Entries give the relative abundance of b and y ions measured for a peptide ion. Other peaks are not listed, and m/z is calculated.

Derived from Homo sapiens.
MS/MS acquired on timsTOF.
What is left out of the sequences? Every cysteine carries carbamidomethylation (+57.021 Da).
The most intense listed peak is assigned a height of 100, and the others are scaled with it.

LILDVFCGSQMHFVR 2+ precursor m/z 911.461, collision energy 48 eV
227.18 44 "b2", 274.19 21 "y2",
340.26 48 "b3", 421.26 56 "y3",
455.29 100 "b4", 554.35 73 "b5",
558.31 49 "y4", 689.36 62 "y5",
701.42 43 "b6", 817.41 38 "y6",
861.45 5 "b7", 904.45 61 "y7",
961.47 60 "y8", 1121.50 86 "y9",
1268.57 74 "y10", 1367.63 6 "y11",
1482.66 41 "y12", 1595.75 27 "y13",
1647.80 16 "b14"

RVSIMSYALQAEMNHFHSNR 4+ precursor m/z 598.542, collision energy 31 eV
376.19 58 "y3", 399.19 81 "y6++",
456.22 94 "y7++", 456.29 57 "b4",
511.28 82 "b9++", 513.25 50 "y4",
521.74 100 "y8++", 586.26 48 "y9++",
587.33 82 "b5", 621.78 71 "y10++",
660.32 35 "y5", 674.37 83 "b6",
675.35 49 "b12++", 685.80 57 "y11++",
742.35 55 "y12++", 797.38 26 "y6",
837.43 30 "b7", 908.47 56 "b8",
911.42 76 "y7", 1021.55 36 "b9",
1042.46 26 "y8", 1242.54 20 "y10"

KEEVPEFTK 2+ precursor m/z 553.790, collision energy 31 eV
258.14 26 "b2", 387.19 90 "b3",
395.23 66 "y3", 486.26 50 "b4",
524.27 70 "y4", 621.32 100 "y5",
712.35 43 "b6", 720.39 43 "y6",
849.44 21 "y7", 859.42 42 "b7",
960.47 43 "b8", 978.48 50 "y8"

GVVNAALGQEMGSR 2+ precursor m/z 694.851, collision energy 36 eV
319.17 28 "y3", 370.21 48 "b4",
441.25 27 "b5", 450.21 5 "y4",
512.28 100 "b6", 579.26 62 "y5",
625.37 56 "b7", 707.31 23 "y6",
764.34 46 "y7", 877.42 54 "y8",
948.46 35 "y9", 1019.49 13 "y10",
1133.54 18 "y11"

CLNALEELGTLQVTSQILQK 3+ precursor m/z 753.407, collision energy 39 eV
274.12 53 "b2", 388.16 37 "b3",
409.24 53 "y7++", 572.29 100 "b5",
629.40 29 "y5", 716.43 43 "y6",
817.48 9 "y7", 830.37 53 "b7",
916.55 15 "y8", 943.46 45 "b8",
1000.48 24 "b9", 1044.60 42 "y9"

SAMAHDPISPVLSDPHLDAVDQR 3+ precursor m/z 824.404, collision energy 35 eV
303.18 43 "y2", 418.20 11 "y3",
477.24 100 "y8++", 525.77 54 "y9++",
588.31 31 "y5", 610.31 26 "b12++",
613.24 48 "b6", 626.80 49 "y11++",
653.83 30 "b13++", 703.34 26 "y6",
781.40 27 "y14++", 828.40 47 "b16++",
910.41 18 "b9", 929.99 53 "y17++",
987.50 18 "y18++", 1050.53 4 "y9",
1056.03 45 "y19++", 1085.02 42 "b21++",
1091.55 12 "y20++", 1365.68 4 "y12"

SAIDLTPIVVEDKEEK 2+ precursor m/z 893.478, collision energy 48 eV
387.19 88 "b4", 405.20 47 "y3",
500.27 100 "b5", 533.29 76 "y4",
601.32 79 "b6", 648.32 82 "y5",
698.37 18 "b7", 777.36 63 "y6",
811.46 6 "b8", 876.43 68 "y7",
910.52 20 "b9", 975.50 40 "y8",
1009.59 16 "b10", 1088.58 17 "y9",
1185.64 61 "y10", 1286.68 33 "y11",
1399.77 30 "y12", 1510.80 18 "b14",
1514.79 36 "y13"

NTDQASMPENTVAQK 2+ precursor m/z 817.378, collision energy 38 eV
216.10 6 "b2", 275.17 3 "y2",
331.12 15 "b3", 346.21 18 "y3",
445.28 20 "y4", 459.18 40 "b4",
530.22 52 "b5", 546.32 15 "y5",
617.25 27 "b6", 660.37 13 "y6",
748.29 24 "b7", 789.41 8 "y7",
886.46 100 "y8", 1017.50 21 "y9",
1104.54 67 "y10", 1175.57 37 "y11",
1288.55 6 "b12", 1303.63 21 "y12",
1418.66 8 "y13"

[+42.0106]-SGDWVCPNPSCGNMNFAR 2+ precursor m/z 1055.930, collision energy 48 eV
393.22 28 "y3", 507.27 41 "y4",
587.25 39 "b5", 638.31 23 "y5",
747.28 7 "b6", 809.37 64 "y7",
958.37 34 "b8", 969.40 31 "y8",
1055.43 60 "b9", 1056.43 69 "y9",
1153.49 100 "y10", 1267.53 9 "y11",
1364.58 38 "y12", 1524.61 34 "y13",
1623.68 7 "y14"

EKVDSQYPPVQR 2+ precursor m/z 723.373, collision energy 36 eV
357.21 77 "b3", 402.25 34 "y3",
472.24 39 "b4", 499.30 28 "y4",
596.35 100 "y5", 687.33 50 "b6",
759.41 26 "y6", 850.39 21 "b7",
887.47 14 "y7", 947.45 10 "b8",
974.51 17 "y8", 1089.53 27 "y9",
1188.60 43 "y10"